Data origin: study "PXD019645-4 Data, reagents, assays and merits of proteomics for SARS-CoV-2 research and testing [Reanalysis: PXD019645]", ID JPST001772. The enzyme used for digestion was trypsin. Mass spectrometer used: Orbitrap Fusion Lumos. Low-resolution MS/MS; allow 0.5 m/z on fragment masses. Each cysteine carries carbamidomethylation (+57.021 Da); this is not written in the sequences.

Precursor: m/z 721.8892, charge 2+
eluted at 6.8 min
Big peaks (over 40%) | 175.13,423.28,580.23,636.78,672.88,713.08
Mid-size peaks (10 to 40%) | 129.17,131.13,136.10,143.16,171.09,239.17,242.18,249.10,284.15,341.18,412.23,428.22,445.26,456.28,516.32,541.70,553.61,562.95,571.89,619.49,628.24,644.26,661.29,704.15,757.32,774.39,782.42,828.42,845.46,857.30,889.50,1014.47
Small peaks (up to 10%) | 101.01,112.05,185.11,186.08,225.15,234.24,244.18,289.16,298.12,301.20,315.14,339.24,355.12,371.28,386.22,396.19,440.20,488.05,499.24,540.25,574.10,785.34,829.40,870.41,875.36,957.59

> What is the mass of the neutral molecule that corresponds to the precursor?
Computed: 1441.764 Da. Method: (m/z − 1.00728) × 2.

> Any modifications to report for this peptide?
No, none.

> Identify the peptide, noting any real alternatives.
#1 GLLQGEALSEGGRR, 99%

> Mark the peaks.
* 175.13 = y1
* 445.26 = y4
* 661.29 = y6
* 774.39 = y7
* 845.46 = y8
* 423.28 = y8 2+
* 516.32 = y10 2+
* 636.78 = y12 2+
* 171.09 = b2
* 284.15 = b3
* 412.23 = b4
* 782.42 = b8
* 371.28 = y3-NH3
* 428.22 = y4-NH3
* 644.26 = y6-NH3
* 828.42 = y8-NH3
* 1014.47 = y10-NH3
* 143.16 = a2
* 580.23 = y11 2+ or b6-H2O
* 713.08 = prec-H2O 2+
* 829.40 = y8-NH3 M+1

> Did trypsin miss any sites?
1 altogether: after R13.

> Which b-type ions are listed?
b2, b3, b4 and b8.

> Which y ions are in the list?
y1, y4, y6, y7, y8, y10 and y12.

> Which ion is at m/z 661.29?
At m/z 661.29 the ion is y6, which denotes the last 6 residues (SEGGRR), charge 1+.